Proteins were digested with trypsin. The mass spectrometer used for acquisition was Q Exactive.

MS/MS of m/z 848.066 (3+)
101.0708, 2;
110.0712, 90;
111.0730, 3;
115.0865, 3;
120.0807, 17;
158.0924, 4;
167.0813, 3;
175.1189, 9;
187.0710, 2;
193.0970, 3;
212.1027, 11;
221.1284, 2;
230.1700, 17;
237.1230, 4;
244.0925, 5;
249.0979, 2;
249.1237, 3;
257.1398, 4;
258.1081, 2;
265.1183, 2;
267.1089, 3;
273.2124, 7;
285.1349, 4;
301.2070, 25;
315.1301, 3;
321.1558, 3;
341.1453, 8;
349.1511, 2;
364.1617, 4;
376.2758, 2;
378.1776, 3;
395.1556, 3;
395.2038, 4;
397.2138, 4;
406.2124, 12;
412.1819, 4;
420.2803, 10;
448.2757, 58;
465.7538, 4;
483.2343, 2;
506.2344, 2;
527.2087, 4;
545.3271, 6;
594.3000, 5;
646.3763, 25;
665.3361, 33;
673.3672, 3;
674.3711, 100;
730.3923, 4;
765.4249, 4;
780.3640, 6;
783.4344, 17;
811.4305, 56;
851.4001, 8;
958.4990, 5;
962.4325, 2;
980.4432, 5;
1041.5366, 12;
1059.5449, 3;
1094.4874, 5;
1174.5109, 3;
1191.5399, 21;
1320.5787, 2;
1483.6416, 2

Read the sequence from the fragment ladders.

The neutral mass calculated from the precursor m/z 848.066 and charge 3+ is 2541.176 Da.

The y series is read from the C-terminus and starts from water plus a proton (19.018):
y1 175.1189: +156.1011 = R
y3 395.2038: +220.0849 = a gap that could be G + Y
y5 594.3000: +199.0962 = a gap that could be A + Q
y6 665.3361: +71.0361 = A
y7 780.3640: +115.0279 = D
y8 851.4001: +71.0361 = A
y9 980.4432: +129.0431 = E
y10 1094.4874: +114.0442 = N
y11 1191.5399: +97.0525 = P
y12 1320.5787: +129.0388 = E
y13 1483.6416: +163.0629 = Y
What is left from the last y ion to MH+: 1058.54 = an open gap

b series read N-terminus first; origin at a proton (1.007):
b1 301.2070: +300.1997 = A with the terminal +229.16
b2 448.2757: +147.0687 = F
b3 545.3271: +97.0514 = P
b4 674.3711: +129.0440 = E
b5 811.4305: +137.0594 = H
b6 958.4990: +147.0685 = F
b7 1059.5449: +101.0459 = T

That gives [+229.1629]-AFPEHFTYEPNEADA[gap 199.0962][gap 220.0849]R; these steps do not settle the rest.

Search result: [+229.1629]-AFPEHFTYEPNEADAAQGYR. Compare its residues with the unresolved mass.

AQ accounts for the 199.0962 gap (calc. 199.096).
GY accounts for the 220.0849 gap (calc. 220.085).
Total: 2541.176 Da calculated, 2541.176 Da from the precursor.

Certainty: 0.99
Peak identities: y1 175.12; y3 395.20; y5 594.30; y6 665.34; y7 780.36; y8 851.40; y9 980.44; y10 1094.49; y11 1191.54; y12 1320.58; y13 1483.64; b1 301.21; b2 448.28; b3 545.33; b4 674.37; b5 811.43; b6 958.50; b7 1059.54; y1-NH3 158.09; y2-NH3 321.16; y3-NH3 378.18; y4-NH3 506.23; y9-H2O 962.43; y11-NH3 1174.51; b5-H2O^2 397.21; b7-H2O 1041.54; a1 273.21; a2 420.28; a4 646.38; a5 783.43; internal-AD 187.07; internal-PN 212.10; internal-FT-CO 221.13; internal-TY-CO 237.12; internal-NE 244.09; internal-EH-H2O 249.10; internal-FT 249.12; internal-HF-CO 257.14; internal-ADA 258.11; internal-TY 265.12; internal-EH 267.11; internal-HF 285.13; internal-NEA 315.13; internal-EPN 341.15; internal-QGY 349.15; internal-PEH 364.16; internal-PNEA 412.18; internal-PNEAD 527.21; Imm-Q 101.07; Imm-H 110.07; Imm-F 120.08; intact tag 230.17; Imm-H 13C 111.07